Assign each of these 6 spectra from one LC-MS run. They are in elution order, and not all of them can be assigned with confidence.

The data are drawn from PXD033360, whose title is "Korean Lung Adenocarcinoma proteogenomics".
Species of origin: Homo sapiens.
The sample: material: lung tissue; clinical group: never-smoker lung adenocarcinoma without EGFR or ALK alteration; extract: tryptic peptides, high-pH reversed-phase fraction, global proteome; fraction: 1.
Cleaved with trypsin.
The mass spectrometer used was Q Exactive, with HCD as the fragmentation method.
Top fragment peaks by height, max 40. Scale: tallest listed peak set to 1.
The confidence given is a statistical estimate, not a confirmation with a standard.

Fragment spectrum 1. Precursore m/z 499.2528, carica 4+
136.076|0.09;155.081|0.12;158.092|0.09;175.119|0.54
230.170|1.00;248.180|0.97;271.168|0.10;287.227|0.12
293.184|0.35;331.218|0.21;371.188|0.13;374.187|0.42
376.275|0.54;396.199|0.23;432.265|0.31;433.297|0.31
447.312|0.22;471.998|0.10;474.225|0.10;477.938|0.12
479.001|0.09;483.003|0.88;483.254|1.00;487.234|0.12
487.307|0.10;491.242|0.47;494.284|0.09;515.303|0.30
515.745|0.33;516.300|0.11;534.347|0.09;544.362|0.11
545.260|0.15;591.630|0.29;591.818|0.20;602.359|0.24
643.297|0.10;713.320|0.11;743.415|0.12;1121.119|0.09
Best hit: (tmt)-TTM(ox)LDRGPEGQAC(cam)RR isolated at M+1
Match confidence: 0.99
Peak assignments: 175.119 [y1], 374.187 [y6 2+], 487.234 [y8 2+], 515.745 [y9 2+], 396.199 [y10 3+], 331.218 [b1], 432.265 [b2], 158.092 [y1-NH3], 474.225 [y3-NH3], 545.260 [y4-NH3], 515.303 [b3-CH4SO], 743.415 [b5-CH4SO], 483.003 [prec-CH4SO 4+], 230.170 [cleaved tag], 483.254 [prec-CH4SO 4+ M+1]

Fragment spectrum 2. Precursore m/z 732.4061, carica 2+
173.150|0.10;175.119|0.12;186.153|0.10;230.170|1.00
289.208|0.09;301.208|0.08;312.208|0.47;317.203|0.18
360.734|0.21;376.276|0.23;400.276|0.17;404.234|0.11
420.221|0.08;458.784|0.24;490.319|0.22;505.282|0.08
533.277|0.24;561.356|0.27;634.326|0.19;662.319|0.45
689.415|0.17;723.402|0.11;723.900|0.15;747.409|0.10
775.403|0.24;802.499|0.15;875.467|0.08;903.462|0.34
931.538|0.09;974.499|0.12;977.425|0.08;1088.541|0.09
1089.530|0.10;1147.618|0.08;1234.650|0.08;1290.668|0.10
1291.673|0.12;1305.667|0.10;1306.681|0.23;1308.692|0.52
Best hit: (tmt)-SSEELQANK(tmt)
Match confidence: 0.99
Peak assignments: 376.276 [y1], 490.319 [y2], 561.356 [y3], 689.415 [y4], 802.499 [y5], 931.538 [y6], 1147.618 [y8], 317.203 [b1], 404.234 [b2], 533.277 [b3], 662.319 [b4], 775.403 [b5], 903.462 [b6], 974.499 [b7], 1088.541 [b8], 289.208 [a1], 505.282 [a3], 634.326 [a4], 747.409 [a5], 875.467 [a6], 723.402 [prec-H2O 2+], 723.900 [prec-NH3 2+], 230.170 [cleaved tag]

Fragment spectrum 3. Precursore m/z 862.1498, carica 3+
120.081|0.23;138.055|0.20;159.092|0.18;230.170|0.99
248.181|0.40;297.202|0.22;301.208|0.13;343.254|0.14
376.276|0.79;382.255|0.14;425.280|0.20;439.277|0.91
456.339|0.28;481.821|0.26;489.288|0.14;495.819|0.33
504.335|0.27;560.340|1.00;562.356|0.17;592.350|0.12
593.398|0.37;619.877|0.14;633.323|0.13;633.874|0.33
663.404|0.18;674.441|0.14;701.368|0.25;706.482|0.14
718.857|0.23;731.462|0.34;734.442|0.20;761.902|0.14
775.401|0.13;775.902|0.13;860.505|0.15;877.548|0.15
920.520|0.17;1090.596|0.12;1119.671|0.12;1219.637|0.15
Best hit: (tmt)-ILHLGNIEFVETEEGGLQK(tmt)
Match confidence: 0.99
Peak assignments: 376.276 [y1], 504.335 [y2], 674.441 [y4], 731.462 [y5], 860.505 [y6], 1090.596 [y8], 1219.637 [y9], 343.254 [b1], 456.339 [b2], 593.398 [b3], 297.202 [b3 2+], 706.482 [b4], 382.255 [b5 2+], 877.548 [b6], 439.277 [b6 2+], 495.819 [b7 2+], 1119.671 [b8], 560.340 [b8 2+], 633.874 [b9 2+], 120.081 [F immonium], 230.170 [cleaved tag]

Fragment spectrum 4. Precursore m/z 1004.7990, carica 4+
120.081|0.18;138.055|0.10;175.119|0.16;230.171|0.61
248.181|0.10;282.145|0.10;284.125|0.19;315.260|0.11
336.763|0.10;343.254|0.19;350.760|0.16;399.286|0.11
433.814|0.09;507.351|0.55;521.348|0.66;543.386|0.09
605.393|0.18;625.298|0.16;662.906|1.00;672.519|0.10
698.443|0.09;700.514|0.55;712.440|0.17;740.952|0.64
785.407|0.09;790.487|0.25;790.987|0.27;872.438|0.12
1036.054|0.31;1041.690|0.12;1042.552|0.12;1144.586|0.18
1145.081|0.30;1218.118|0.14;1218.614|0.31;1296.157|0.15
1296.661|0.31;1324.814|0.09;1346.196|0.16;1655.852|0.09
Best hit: (tmt)-LK(tmt)PPFPADVGVFGC(cam)PTTVANVETVAVSPTIC(cam)RR isolated at M+2
Match confidence: 0.90
Peak assignments: 175.119 [y1], 1036.054 [y19 2+], 1144.586 [y21 2+], 1218.118 [y22 2+], 1296.157 [y24 2+], 343.254 [b1], 700.514 [b2], 350.760 [b2 2+], 399.286 [b3 2+], 1041.690 [b5], 521.348 [b5 2+], 605.393 [b7 2+], 1324.814 [b8], 662.906 [b8 2+], 712.440 [b9 2+], 740.952 [b10 2+], 790.487 [b11 2+], 785.407 [y6-NH3], 872.438 [y7-NH3], 1042.552 [y9-NH3], 1655.852 [y15-NH3], 315.260 [a1], 672.519 [a2], 284.125 [internal-PAD], 625.298 [internal-PPFPAD], 120.081 [F immonium], 230.171 [cleaved tag], 790.987 [b11 2+ M+1], 1145.081 [y21 2+ M+1], 1218.614 [y22 2+ M+1], 1296.661 [y24 2+ M+1]

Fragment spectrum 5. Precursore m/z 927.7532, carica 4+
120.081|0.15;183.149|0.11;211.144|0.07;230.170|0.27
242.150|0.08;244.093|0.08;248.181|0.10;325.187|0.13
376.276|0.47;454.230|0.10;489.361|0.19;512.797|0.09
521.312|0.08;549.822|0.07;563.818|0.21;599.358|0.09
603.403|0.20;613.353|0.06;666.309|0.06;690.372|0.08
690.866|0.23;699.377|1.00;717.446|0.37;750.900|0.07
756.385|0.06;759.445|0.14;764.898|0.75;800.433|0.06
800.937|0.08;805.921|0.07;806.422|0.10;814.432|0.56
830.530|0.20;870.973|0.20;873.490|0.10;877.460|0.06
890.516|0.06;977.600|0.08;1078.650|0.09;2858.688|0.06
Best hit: (tmt)-TSLLDNM(ox)IGVGDMVLLEPLNEETFINNLK(tmt) isolated at M+1
Match confidence: 0.60
Other contenders: (tmt)-TSLLDNMIGVGDM(ox)VLLEPLNEETFINNLK(tmt) isolated at M+1 (0.20)
The doubt is over which residue is modified.
Peak assignments, taking the likeliest candidate: 376.276 [y1], 489.361 [y2], 603.403 [y3], 717.446 [y4], 830.530 [y5], 977.600 [y6], 1078.650 [y7], 759.445 [b5], 873.490 [b6], 325.187 [internal-PLN], 454.230 [internal-EPLN], 120.081 [F immonium], 230.170 [cleaved tag]

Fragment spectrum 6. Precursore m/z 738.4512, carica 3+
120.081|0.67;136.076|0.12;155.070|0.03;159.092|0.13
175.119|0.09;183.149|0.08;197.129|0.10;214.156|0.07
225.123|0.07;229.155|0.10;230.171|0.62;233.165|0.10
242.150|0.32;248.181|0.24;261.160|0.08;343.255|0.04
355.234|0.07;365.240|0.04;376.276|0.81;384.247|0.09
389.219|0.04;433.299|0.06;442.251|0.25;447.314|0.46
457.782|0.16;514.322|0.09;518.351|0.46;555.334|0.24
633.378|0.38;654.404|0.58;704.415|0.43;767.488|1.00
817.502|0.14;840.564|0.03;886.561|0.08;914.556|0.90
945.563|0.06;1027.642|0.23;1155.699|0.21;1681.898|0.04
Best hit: (tmt)-PDLVLFLQLQLADAAK(tmt)
Match confidence: 0.99
Peak assignments: 376.276 [y1], 447.314 [y2], 518.351 [y3], 633.378 [y4], 704.415 [y5], 817.502 [y6], 945.563 [y7], 442.251 [b2], 555.334 [b3], 654.404 [b4], 767.488 [b5], 914.556 [b6], 1027.642 [b7], 1155.699 [b8], 886.561 [a6], 214.156 [internal-LQ-CO], 233.165 [internal-LF-CO], 242.150 [internal-LQ], 261.160 [internal-LF], 355.234 [internal-LQL], 389.219 [internal-FLQ], 120.081 [F immonium], 230.171 [cleaved tag]